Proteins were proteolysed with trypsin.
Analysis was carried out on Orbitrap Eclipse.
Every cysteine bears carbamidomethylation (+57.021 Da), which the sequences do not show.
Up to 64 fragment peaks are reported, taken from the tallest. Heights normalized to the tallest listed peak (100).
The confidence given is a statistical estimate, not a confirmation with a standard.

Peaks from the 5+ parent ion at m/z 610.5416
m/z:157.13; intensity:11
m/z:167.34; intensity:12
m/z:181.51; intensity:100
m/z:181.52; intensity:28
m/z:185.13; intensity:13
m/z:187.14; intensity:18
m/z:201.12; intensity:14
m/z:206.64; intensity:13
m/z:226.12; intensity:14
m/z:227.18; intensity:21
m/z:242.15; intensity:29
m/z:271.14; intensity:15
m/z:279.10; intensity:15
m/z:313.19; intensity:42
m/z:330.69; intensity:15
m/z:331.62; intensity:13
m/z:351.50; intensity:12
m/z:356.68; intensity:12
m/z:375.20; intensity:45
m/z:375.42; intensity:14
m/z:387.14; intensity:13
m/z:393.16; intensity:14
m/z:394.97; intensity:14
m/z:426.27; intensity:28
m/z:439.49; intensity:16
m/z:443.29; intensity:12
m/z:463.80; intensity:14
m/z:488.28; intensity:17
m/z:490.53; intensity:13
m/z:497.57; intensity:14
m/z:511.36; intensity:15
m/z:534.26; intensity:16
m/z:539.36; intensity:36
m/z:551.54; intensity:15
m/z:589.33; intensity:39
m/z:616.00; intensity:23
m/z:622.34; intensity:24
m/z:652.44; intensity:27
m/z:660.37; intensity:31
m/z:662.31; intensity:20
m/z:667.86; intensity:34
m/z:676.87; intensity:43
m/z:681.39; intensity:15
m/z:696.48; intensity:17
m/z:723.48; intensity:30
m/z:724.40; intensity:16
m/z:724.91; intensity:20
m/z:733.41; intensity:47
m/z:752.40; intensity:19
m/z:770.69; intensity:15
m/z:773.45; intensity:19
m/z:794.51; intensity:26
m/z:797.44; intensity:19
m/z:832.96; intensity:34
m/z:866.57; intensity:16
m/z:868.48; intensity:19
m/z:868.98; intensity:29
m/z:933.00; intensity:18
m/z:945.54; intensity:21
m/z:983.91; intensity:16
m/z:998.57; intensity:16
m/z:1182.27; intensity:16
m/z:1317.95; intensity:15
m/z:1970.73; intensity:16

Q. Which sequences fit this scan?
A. IAQLLLAAYDIQAAQLGAAHAATLATLEAR
Certainty: confident, 99%

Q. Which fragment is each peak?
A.
733.41  y15++
375.20  y3
676.87  y14++
313.19  b3
589.33  y5
539.36  b5
667.86  y14-H2O++
832.96  y17++
660.37  y6
723.48  b7
868.98  y18++ isotope
242.15  int. QL
426.27  b4
652.44  b6
794.51  b8
945.54  y9
227.18  int. LL
724.91  y15-H2O++ isotope
868.48  y18++
797.44  y16++
773.45  y7
752.40  y22+++
488.28  y4
724.40  y15-H2O++
998.57  y10-H2O
271.14  int. QAA
279.10  int. YD
511.36  a5
330.69  y6++
185.13  b2
157.13  a2

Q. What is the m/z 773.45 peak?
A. That peak, m/z 773.45, is y7: the last 7 residues (LATLEAR), charge 1+.

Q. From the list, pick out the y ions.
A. y3, y4, y5, y6, y7, y9, y14, y15, y16, y17, y18 and y22.

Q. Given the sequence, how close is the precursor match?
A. Expected m/z 610.5426; deviation -1.7 ppm.

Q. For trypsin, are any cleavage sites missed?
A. None were missed.